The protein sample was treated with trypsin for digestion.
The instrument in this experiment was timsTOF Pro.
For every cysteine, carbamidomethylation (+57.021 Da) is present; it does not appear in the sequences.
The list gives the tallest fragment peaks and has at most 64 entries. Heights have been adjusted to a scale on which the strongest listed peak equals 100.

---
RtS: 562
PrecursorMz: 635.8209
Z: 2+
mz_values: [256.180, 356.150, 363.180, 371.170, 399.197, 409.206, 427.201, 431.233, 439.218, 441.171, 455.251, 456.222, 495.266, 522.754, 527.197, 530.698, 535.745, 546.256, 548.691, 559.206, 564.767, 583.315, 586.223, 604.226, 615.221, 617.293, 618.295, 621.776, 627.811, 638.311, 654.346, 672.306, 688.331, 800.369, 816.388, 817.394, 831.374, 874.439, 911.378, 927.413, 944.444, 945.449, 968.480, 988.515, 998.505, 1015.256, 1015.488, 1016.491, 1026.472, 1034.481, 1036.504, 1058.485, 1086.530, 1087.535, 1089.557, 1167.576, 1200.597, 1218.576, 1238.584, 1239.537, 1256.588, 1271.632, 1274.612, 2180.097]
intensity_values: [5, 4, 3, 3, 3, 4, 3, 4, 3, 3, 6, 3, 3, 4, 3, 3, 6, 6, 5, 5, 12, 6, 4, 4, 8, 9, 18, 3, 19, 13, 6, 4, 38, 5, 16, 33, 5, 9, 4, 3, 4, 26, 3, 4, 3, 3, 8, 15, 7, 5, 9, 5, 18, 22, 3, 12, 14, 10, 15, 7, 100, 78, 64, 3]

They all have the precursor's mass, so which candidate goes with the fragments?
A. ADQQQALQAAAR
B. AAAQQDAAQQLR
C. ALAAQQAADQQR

(C)
b and y ions with a match: 0 for A, 0 for B and 11 for C.

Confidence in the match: confident
Labelled peaks: 431.233 y3 | 455.251 b5 | 546.256 y4 | 583.315 b6 | 617.293 y5 | 654.346 b7 | 688.331 y6 | 816.388 y7 | 927.413 y8-NH3 | 944.444 y8 | 968.480 b10 | 1015.488 y9 | 1086.530 y10 | 1087.535 y10+i